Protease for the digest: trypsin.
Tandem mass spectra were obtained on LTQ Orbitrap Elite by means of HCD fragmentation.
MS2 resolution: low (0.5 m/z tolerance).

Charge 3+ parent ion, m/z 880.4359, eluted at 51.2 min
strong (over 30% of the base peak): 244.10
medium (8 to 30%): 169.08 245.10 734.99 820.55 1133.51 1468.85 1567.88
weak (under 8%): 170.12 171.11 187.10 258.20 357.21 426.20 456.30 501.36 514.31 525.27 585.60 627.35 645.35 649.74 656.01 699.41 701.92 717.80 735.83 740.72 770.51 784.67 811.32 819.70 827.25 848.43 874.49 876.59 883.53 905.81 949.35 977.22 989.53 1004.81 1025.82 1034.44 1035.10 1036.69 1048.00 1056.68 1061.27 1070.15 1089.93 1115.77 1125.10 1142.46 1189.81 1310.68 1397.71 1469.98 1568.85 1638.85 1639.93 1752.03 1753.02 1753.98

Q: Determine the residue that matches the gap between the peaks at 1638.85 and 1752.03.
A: It works out to 113.18, which fits leucine or isoleucine (L/I) (residue mass 113.08).

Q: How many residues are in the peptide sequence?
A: 27 amino acid residues.

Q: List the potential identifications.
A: AVSPAVTNADHYLEVALNSDAGSLPAG
How sure: 99%

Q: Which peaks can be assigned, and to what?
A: 171.11: b2+, 244.10: y3+, 258.20: b3+, 357.21: y4+, 501.36: y6+, 525.27: b6+, 734.99: b14++, 784.67: b15++, 876.59: b17++, 977.22: b19++, 1070.15: b21++, 1133.51: b23-H2O++ or b23-NH3++, 1468.85: b14+, 1469.98: b14+ M+1, 1567.88: b15+, 1568.85: b15+ M+1, 1638.85: b16+, 1639.93: b16+ M+1, 1752.03: b17+, 1753.02: b17+ M+1

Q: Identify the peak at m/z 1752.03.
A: The peak at m/z 1752.03 is assigned to b17+, which represents the first 17 residues (AVSPAVTNADHYLEVAL), charge 1+.